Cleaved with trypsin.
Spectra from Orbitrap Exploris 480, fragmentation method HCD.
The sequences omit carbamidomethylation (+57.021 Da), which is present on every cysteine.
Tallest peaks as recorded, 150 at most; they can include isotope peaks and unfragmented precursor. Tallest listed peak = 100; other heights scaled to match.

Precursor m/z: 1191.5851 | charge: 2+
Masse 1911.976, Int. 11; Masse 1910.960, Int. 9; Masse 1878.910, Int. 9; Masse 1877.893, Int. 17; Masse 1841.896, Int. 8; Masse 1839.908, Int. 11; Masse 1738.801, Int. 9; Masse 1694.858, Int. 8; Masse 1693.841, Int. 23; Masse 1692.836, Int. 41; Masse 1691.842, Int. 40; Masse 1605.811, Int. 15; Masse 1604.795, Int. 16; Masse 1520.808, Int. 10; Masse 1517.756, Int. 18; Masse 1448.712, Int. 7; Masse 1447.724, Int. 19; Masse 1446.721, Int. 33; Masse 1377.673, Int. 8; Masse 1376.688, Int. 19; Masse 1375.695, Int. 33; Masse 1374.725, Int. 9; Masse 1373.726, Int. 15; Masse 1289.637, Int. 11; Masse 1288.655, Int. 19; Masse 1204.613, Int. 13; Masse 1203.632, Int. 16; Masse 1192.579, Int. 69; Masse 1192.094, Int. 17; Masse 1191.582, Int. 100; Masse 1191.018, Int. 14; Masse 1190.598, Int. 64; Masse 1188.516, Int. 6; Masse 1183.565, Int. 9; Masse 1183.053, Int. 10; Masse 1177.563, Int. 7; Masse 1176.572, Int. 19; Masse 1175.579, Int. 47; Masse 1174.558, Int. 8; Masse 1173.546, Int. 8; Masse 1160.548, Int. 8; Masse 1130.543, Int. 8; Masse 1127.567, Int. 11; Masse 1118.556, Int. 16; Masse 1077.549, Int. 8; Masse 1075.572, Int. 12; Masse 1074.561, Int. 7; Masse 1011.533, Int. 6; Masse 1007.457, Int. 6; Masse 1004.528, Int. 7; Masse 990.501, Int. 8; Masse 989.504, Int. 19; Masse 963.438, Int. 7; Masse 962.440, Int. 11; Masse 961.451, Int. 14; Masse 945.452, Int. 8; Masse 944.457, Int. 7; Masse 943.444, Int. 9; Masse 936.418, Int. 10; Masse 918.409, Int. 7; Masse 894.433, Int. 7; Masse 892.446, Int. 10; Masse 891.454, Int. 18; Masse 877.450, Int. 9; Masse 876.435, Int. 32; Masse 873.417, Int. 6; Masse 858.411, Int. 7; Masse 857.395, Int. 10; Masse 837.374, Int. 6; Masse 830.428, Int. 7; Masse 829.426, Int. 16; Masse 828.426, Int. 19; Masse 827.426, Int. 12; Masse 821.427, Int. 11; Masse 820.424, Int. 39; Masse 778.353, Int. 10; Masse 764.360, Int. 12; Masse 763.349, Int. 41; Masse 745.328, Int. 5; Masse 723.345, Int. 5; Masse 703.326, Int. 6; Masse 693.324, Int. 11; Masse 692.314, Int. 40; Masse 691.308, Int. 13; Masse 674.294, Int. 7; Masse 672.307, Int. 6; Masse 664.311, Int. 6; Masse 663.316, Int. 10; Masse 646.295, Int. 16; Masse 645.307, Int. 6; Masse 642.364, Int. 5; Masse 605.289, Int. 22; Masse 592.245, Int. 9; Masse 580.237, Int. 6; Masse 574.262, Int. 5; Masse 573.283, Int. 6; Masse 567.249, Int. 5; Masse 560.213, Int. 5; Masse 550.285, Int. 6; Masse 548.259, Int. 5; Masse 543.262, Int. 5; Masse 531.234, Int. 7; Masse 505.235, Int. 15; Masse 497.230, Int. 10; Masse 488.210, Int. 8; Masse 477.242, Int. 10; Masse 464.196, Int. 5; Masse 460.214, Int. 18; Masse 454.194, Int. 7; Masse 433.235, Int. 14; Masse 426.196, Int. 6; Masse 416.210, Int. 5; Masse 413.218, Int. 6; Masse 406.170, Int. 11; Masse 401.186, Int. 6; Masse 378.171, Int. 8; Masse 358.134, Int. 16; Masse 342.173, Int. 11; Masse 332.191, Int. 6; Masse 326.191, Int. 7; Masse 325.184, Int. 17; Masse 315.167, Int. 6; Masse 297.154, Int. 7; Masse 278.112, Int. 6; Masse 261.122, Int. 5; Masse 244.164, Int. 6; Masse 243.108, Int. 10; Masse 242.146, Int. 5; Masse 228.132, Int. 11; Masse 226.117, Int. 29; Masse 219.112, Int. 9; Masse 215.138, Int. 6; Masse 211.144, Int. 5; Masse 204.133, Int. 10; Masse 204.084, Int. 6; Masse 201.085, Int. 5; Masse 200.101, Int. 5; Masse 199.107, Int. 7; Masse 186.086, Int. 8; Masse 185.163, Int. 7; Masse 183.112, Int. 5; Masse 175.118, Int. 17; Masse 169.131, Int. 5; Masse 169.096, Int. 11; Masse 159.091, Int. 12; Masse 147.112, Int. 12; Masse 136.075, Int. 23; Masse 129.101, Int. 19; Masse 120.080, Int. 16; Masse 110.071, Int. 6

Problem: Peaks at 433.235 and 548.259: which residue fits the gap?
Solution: The match is aspartate (D): gap 115.024, residue mass 115.027.

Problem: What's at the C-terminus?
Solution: Lysine (K)

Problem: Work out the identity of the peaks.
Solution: 147.11: y1, 204.13: y2, 332.19: y3, 433.24: y4, 548.26: y5, 605.29: y6, 692.31: y7, 763.35: y8, 876.44: y9, 989.50: y10, 1118.56: y11, 1175.58: y12, 1288.66: y13, 1375.70: y14, 1446.72: y15, 1517.76: y16, 1604.80: y17, 1691.84: y18, 1877.89: y19, 228.13: b3, 342.17: b4, 505.24: b5, 691.31: b6, 778.35: b7, 936.42: b9, 1007.46: b10, 315.17: y3-NH3, 416.21: y4-NH3, 531.23: y5-NH3, 745.33: y8-H2O, 858.41: y9-H2O, 488.21: b5-NH3, 674.29: b6-NH3, 918.41: b9-H2O, 129.10: a2, 477.24: a5, 663.32: a6, 1183.05: prec-NH3++, 186.09: int(AN), 243.11: int(GAN), 278.11: int(NY), 406.17: int(GANY), 136.08: Imm-Y, 159.09: Imm-W, 693.32: y7 iso1, 990.50: y10 iso1, 1376.69: y14 iso1, 1447.72: y15 iso1, 1605.81: y17 iso1, 1692.84: y18 iso1, 1693.84: y18 iso2, 1694.86: y18 iso3, 1878.91: y19 iso1

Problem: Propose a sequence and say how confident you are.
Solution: VGANYWSSAASLGEILASGDTQGK [0.99]

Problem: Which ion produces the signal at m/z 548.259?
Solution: Ion y5 is the peak at m/z 548.259: the last 5 residues (DTQGK), charge 1+.

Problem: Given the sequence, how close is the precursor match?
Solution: Compared with the calculated m/z (1191.5822), the error amounts to +2.4 ppm.

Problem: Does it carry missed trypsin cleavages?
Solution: None.